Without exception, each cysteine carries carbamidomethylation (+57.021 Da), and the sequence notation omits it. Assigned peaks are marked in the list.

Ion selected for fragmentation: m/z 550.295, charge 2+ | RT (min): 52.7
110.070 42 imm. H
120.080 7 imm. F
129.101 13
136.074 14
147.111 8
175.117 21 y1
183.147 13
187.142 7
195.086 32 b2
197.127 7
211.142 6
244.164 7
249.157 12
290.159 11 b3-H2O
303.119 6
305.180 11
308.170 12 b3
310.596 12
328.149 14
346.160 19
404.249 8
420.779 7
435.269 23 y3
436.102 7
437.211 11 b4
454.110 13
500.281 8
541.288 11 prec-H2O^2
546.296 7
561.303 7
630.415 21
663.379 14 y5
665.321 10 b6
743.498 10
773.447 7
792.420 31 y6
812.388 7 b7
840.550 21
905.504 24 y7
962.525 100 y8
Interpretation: HGIEIDFIR - 99%
Mods: none; Chemical formula: C50H78N14O14; Calculated monoisotopic mass: 1098.5822 Da; Intensity explained: 57%; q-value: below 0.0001; Neutral mass: 1098.575 Da; Stretches of unproven order: I5-D6

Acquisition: Digestion of the proteins employed trypsin. Mass spectrometer Orbitrap Fusion Lumos, fragmentation HCD.